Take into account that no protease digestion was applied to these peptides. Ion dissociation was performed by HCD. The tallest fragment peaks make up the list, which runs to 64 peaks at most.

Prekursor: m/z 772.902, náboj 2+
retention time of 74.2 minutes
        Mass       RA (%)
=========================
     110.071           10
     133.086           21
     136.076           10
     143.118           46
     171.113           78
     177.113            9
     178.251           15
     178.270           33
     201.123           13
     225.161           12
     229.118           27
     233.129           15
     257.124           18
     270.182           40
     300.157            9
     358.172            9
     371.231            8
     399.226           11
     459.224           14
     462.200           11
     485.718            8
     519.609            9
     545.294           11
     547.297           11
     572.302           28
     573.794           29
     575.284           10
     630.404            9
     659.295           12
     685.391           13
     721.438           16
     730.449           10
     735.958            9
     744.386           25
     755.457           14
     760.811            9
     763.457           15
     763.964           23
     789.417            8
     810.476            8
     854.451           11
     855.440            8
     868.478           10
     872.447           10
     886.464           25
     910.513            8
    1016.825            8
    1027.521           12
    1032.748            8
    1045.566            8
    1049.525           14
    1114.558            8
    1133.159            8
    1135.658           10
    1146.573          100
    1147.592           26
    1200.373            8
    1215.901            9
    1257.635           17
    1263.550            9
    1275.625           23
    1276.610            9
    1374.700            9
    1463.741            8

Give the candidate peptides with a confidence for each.
AVVEPYNSILTTHT
Certainty: confident

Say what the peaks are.
110.07 = Imm-H | 136.08 = Imm-Y | 143.12 = a2+ | 171.11 = b2+ | 201.12 = internal SI | 229.12 = internal VE | 257.12 = y2+ | 270.18 = b3+ | 358.17 = y3+ | 371.23 = a4+ | 399.23 = b4+ | 459.22 = y4+ | 462.20 = internal PYNS | 572.30 = y5+ | 573.79 = y10++ | 575.28 = internal PYNSI | 685.39 = y6+ | 886.46 = y8+ | 1049.53 = y9+ | 1146.57 = y10+ | 1257.64 = y11-H2O+ | 1275.63 = y11+ | 1374.70 = y12+

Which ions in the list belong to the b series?
b2, b3 and b4.

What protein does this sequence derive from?
Tubulin alpha-1A chain (TUBA1A, Q71U36), residues 180 to 193; it is shared, with other genes numbering 6.